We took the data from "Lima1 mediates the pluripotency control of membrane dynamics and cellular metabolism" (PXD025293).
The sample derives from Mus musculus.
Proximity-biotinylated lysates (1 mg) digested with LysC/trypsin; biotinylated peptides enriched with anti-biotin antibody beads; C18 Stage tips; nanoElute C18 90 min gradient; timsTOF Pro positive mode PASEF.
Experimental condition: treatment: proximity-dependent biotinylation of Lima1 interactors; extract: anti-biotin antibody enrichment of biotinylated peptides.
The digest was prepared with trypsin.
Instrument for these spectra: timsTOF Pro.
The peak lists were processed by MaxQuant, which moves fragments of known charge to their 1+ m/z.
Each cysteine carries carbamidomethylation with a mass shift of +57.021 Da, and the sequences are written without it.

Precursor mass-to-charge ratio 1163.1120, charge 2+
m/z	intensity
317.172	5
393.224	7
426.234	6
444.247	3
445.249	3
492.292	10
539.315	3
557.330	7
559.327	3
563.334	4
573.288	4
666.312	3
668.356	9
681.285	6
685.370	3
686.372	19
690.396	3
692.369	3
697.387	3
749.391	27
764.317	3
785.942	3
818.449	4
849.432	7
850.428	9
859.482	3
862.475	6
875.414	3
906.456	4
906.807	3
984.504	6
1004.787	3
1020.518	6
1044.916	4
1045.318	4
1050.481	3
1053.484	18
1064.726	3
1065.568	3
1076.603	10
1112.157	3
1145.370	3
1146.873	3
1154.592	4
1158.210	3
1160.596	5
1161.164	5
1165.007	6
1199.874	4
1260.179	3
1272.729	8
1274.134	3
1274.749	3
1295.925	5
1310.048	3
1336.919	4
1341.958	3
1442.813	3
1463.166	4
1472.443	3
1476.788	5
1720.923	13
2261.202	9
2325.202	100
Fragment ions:
- 2325.202: precursor
- 749.391: y7
- 686.372: b7
- 1053.484: b10
- 492.292: y4
- 1076.603: y10
- 668.356: b7-H2O
- 1272.729: y12
- 557.330: b6
- 393.224: y3
- 849.432: b8
- 426.234: b5-H2O
- 862.475: y8
- 1020.518: y19^2
- 1476.788: y14
- 906.456: b9
- 1154.592: precursor-NH3^2
- 563.334: y5
- 539.315: b6-H2O
- 692.369: y6
- 444.247: b5
First choice: TAISALEYGM(ox)PVTLIGEAVFAR
Estimated confidence: 0.99
Theoretical neutral mass: 2324.2086 Da
Error: +0.4 ppm
Protein match: 6-phosphogluconate dehydrogenase, decarboxylating (Pgd, Q9DCD0)
Measured neutral mass: 2324.209 Da
Specificity: one end was not made by the enzyme
Residues the ladder does not order: T1-I3, S4-A5, P11-V12, T13-L14, F20-R22